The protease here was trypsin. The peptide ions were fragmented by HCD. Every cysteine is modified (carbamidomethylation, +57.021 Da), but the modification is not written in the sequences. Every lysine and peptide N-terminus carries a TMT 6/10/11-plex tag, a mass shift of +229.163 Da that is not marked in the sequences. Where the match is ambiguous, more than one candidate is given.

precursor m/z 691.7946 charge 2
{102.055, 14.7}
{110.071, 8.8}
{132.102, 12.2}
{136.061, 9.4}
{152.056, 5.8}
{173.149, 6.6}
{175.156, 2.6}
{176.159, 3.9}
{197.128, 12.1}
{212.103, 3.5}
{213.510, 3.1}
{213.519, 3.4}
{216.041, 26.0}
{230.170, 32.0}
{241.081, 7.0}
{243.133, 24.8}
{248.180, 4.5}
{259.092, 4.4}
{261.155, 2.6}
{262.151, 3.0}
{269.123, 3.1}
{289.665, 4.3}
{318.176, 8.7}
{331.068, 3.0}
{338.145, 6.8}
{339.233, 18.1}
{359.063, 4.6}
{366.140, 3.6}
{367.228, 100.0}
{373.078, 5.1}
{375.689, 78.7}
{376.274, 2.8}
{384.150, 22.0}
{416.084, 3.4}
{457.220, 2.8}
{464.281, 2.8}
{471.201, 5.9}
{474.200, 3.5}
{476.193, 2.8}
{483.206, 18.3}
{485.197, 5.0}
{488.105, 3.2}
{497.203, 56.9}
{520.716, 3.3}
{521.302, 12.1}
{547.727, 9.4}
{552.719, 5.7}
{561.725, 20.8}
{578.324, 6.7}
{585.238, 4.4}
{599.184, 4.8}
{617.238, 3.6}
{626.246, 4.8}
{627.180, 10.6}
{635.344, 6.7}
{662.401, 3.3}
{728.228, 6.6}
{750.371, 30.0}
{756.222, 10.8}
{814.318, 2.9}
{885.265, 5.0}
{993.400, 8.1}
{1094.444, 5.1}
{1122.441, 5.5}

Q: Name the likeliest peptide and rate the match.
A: HPGGGDY[+79.9663]EEL [0.99]

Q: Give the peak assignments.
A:
367.228	b1
375.689	b6^2
497.203	b7^2
230.170	intact tag
750.371	b6
216.041	Imm-Y(ph)
243.133	y2-18
384.150	internal-PGGGD
561.725	b8^2
339.233	a1
102.055	Imm-E
132.102	y1
521.302	b3
627.180	internal-PGGGDY[+79.9663]
110.071	Imm-H
318.176	b5^2
993.400	b7
241.081	internal-EE-18
635.344	b5
578.324	b4
552.719	b8-18^2
1122.441	b8
373.078	internal-Y[+79.9663]E
1094.444	a8
626.246	b9^2
359.063	internal-DY[+79.9663]
259.092	internal-EE
617.238	b9-18^2
212.103	internal-PGG
416.084	internal-GDY[+79.9663]
488.105	internal-DY[+79.9663]E
269.123	internal-PGGG
331.068	internal-DY[+79.9663]-28
464.281	b2

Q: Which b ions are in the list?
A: b1, b2, b3, b4, b5, b6, b7, b8 and b9.

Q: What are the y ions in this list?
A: y1.

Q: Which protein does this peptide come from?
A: Rab-like protein 6 (RABL6, Q3YEC7), residues 720 to 729.